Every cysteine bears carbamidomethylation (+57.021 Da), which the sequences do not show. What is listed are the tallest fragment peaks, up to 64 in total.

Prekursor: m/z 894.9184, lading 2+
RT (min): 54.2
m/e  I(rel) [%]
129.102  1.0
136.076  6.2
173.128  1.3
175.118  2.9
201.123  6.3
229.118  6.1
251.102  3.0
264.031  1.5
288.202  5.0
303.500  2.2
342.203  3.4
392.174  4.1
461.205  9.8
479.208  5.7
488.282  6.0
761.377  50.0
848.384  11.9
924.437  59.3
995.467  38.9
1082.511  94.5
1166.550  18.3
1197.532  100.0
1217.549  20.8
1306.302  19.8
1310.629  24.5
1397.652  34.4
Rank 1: DLYSLDSAYGSEAELR - almost certain
Modified residues: none | Theoretical neutral mass: 1787.8214 Da | Precursor mass error: +0.5 ppm | Intensity explained: 84% | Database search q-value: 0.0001 | Observed mass: 1787.822 Da
Fragment assignments:
136.08 → immonium Y
175.12 → y1+
201.12 → a2+
229.12 → b2+
251.10 → YS internal
288.20 → y2+
461.21 → b4-H2O+
479.21 → b4+
488.28 → y4+
761.38 → y7+
924.44 → y8+
995.47 → y9+
1082.51 → y10+
1197.53 → y11+
1310.63 → y12+
1397.65 → y13+

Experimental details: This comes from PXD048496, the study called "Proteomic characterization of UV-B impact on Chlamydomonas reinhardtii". The sample derives from Chlamydomonas reinhardtii. The protein sample was treated with trypsin for digestion. MS instrument: Q Exactive HF.